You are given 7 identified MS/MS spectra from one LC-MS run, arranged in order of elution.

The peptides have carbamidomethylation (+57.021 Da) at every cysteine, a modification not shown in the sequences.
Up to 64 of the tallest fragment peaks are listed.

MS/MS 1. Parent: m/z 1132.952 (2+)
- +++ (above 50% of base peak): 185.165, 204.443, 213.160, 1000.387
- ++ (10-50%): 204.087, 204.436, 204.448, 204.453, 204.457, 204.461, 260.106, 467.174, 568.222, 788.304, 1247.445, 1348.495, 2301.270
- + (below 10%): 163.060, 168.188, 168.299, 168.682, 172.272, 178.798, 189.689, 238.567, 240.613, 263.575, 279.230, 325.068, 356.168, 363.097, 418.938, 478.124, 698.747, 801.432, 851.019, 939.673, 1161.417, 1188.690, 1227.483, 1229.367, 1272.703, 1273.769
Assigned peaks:
467.174: y(3)
568.222: y(4)
788.304: y(6)
1000.387: y(8)
1247.445: y(10)
1348.495: y(11)
213.160: b(2)
185.165: a(2)
260.106: int. VC
363.097: int. CSD
478.124: int. CSDD
Rank 1: VIVCSDDQTSCPDGYTCCK [90%]

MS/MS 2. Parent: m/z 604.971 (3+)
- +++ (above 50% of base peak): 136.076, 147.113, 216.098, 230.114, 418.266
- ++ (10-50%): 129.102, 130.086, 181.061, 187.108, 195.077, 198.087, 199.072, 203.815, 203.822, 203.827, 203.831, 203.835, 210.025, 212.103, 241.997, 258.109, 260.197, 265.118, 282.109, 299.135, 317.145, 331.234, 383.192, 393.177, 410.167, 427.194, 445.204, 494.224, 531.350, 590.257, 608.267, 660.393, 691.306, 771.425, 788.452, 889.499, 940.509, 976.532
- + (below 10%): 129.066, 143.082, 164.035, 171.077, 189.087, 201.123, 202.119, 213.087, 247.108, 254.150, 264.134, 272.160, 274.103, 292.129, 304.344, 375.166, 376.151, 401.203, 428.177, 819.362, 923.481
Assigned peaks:
147.113: y(1)
260.197: y(2)
331.234: y(3)
418.266: y(4)
531.350: y(5)
660.393: y(6)
788.452: y(7)
889.499: y(8)
976.532: y(9)
216.098: b(2)
317.145: b(3)
445.204: b(4)
608.267: b(5)
129.102: y(1)-H2O
130.086: y(1)-NH3
201.123: y(4)-NH3²⁺
771.425: y(7)-NH3
198.087: b(2)-H2O
199.072: b(2)-NH3
299.135: b(3)-H2O
427.194: b(4)-H2O
428.177: b(4)-NH3
590.257: b(5)-H2O
691.306: b(6)-H2O
819.362: b(7)-H2O
171.077: int. ST-H2O
189.087: int. ST
202.119: int. QT-CO
212.103: int. QT-H2O
230.114: int. QT
247.108: int. YT-H2O
254.150: int. ISA-H2O
258.109: int. QE
264.134: int. QY-CO
265.118: int. YT
272.160: int. ISA
292.129: int. QY
375.166: int. TQY-H2O
393.177: int. TQY
401.203: int. EISA
494.224: int. TQYT
136.076: imm Y
Rank 1: SQTQYTQSTQEISALK [99%]

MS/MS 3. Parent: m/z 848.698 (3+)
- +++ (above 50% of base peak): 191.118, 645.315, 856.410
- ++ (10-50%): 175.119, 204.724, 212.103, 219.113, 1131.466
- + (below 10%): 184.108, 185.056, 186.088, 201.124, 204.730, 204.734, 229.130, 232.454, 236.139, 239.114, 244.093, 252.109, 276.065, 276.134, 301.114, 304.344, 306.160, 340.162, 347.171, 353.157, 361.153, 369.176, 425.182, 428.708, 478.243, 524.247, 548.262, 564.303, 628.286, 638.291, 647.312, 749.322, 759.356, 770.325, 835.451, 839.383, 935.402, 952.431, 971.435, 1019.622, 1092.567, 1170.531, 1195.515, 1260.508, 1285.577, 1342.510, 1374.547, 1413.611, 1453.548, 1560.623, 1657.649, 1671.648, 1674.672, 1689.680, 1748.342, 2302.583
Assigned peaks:
175.119: y(1)
306.160: y(2)
548.262: y(4)
645.315: y(5)
759.356: y(6)
856.410: y(7)
428.708: y(7)²⁺
971.435: y(8)
1131.466: y(9)
1260.508: y(10)
1374.547: y(11)
1560.623: y(12)
1674.672: y(13)
219.113: b(2)
347.171: b(3)
1170.531: b(10)
1413.611: b(12)
628.286: y(5)-NH3
839.383: y(7)-NH3
1657.649: y(13)-NH3
1671.648: b(14)-NH3
191.118: a(2)
184.108: int. PN-CO
186.088: int. QG
212.103: int. PN
239.114: int. TH
244.093: int. NE
252.109: int. HN
276.065: int. CD
276.134: int. FQ
301.114: int. QGD
340.162: int. PNQ
353.157: int. THN
Rank 1: AFQGDLTHNWNECDPNPNQMR [99%]

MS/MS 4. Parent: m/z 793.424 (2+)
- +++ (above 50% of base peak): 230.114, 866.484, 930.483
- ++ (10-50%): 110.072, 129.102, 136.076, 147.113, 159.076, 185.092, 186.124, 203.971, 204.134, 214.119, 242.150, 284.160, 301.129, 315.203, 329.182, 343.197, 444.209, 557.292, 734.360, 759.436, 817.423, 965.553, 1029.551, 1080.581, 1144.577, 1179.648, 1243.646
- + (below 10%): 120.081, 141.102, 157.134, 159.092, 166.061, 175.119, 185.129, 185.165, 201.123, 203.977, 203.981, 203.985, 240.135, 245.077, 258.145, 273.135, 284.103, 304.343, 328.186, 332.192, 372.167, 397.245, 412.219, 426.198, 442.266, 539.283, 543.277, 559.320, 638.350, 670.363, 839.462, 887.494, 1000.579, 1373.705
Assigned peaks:
175.119: y(1)
734.360: y(7)
930.483: y(9)
1029.551: y(10)
1144.577: y(11)
1243.646: y(12)
159.076: b(2)
230.114: b(3)
343.197: b(4)
442.266: b(5)
557.292: b(6)
670.363: y(7)-CH4SO
866.484: y(9)-CH4SO
965.553: y(10)-CH4SO
1080.581: y(11)-CH4SO
1179.648: y(12)-CH4SO
539.283: b(6)-H2O
638.350: b(7)-H2O
315.203: a(4)
242.150: int. GAI
328.186: int. IVD
Rank 1: TGAIVDVPVGQGM(+15.99)LGR [99%]

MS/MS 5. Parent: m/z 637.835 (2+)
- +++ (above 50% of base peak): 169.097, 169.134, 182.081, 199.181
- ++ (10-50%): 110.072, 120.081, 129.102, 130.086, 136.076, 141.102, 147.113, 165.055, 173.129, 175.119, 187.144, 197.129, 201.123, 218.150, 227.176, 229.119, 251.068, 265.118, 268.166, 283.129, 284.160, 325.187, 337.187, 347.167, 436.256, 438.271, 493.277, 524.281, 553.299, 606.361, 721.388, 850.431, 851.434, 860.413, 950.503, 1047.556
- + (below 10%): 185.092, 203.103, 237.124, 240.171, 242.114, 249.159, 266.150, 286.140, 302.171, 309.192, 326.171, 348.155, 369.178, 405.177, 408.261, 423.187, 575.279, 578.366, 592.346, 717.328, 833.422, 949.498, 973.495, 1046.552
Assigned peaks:
175.119: y(1)
347.167: y(3)
575.279: y(5)
860.413: y(8)
973.495: y(9)
201.123: b(2)
302.171: b(3)
284.160: b(3)-H2O
173.129: a(2)
Rank 1: SLTLGEVLDGDR [90%]
Another precursor seems to contribute: LLPVEENFLAK (2+), giving y(1) 147.113, y(2) 218.150, b(2) 227.176, y(5) 592.346, y(6) 721.388, y(7) 850.431, y(8) 949.498, y(9) 1046.552

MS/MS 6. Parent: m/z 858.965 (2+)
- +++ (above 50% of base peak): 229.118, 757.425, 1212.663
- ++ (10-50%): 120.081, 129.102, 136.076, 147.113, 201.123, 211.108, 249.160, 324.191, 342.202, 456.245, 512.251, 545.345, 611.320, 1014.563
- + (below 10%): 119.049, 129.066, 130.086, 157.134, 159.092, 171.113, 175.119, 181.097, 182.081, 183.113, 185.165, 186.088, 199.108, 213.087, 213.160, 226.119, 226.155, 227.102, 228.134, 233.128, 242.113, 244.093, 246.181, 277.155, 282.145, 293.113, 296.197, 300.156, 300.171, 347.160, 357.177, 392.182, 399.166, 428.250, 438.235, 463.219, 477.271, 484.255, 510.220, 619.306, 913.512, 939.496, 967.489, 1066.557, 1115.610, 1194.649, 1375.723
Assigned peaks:
147.113: y(1)
246.181: y(2)
545.345: y(4)
757.425: y(6)
913.512: y(8)
1014.563: y(9)
1115.610: y(10)
1212.663: y(11)
1375.723: y(12)
229.118: b(2)
342.202: b(3)
129.102: y(1)-H2O
130.086: y(1)-NH3
1194.649: y(11)-H2O
211.108: b(2)-H2O
324.191: b(3)-H2O
201.123: a(2)
171.113: int. PT-CO
181.097: int. PT-H2O
185.165: int. VI-CO
199.108: int. PT
213.087: int. PD
213.160: int. VI
249.160: int. IY-CO
277.155: int. IY
282.145: int. PTT-H2O
300.156: int. PTT
300.171: int. WL
357.177: int. PTTG
399.166: int. PDW
456.245: int. PTTGV
463.219: int. YPTT
512.251: int. PDWL
611.320: int. PDWLV
136.076: imm Y
159.092: imm W
Rank 1: EVIYPTTGVPDWLVK [99%]

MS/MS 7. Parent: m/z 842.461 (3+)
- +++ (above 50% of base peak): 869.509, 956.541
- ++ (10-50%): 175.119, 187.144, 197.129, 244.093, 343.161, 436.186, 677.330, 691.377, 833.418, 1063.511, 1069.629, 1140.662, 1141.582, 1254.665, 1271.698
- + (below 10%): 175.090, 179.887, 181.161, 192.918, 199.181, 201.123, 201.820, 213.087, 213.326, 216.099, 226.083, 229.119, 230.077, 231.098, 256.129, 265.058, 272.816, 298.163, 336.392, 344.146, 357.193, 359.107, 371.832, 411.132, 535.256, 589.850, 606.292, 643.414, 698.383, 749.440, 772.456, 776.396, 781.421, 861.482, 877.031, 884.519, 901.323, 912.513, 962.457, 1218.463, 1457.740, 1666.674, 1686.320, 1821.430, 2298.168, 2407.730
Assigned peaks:
175.119: y(1)
643.414: y(5)
772.456: y(6)
869.509: y(7)
956.541: y(8)
1069.629: y(9)
1140.662: y(10)
1271.698: y(11)
698.383: b(6)
912.513: b(8)
1141.582: b(10)
1254.665: b(11)
781.421: b(7)-H2O
199.181: a(2)
884.519: a(8)
201.123: int. LS
213.087: int. ET-H2O
229.119: int. DL
230.077: int. ND
231.098: int. ET
343.161: int. IND
Rank 1: LLREGETINDLMALSPEEILLR [99%]

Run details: Protease: trypsin. Instrument | Q Exactive.